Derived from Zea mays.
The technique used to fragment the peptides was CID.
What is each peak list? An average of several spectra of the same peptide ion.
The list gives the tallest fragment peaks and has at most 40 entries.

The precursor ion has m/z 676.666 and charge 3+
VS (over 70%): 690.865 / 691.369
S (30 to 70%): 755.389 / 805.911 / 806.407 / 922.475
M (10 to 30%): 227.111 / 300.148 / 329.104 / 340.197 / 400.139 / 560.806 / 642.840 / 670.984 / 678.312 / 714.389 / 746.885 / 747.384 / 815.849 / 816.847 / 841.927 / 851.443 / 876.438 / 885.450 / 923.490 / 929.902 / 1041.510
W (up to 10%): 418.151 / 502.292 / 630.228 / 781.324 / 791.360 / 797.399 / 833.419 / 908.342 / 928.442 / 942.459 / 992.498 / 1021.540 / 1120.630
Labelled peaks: {"227.111": "y_2", "340.197": "y_3", "714.389": "y_6", "851.443": "y_7", "922.475": "y_8", "1021.540": "y_9", "1120.630": "y_10", "560.806": "y_10++", "690.865": "y_12++", "755.389": "y_13++", "805.911": "y_14++", "942.459": "y_17++", "418.151": "b_5", "908.342": "b_9", "746.885": "y_13-NH3++", "797.399": "y_14-NH3++", "876.438": "y_16-NH3++", "329.104": "b_4-H2O", "400.139": "b_5-H2O", "630.228": "b_7-H2O", "928.442": "b_18-NH3++", "670.984": "p-NH3+++", "691.369": "y_12++ M+1", "747.384": "y_13-NH3++ M+1", "806.407": "y_14++ M+1", "923.490": "y_8 M+1"}
Suggested sequence: SGDSATEPYVVAHNFILAH
Estimated probability: 0.99
Modifications: none | Calculated mass: 2026.9749 Da | Matched intensity: 77% | Bonds covered: 11 of 18 | Order not shown by the fragments: S1-G2, D3-A5, P8-Y9, N14-I16, A18-H19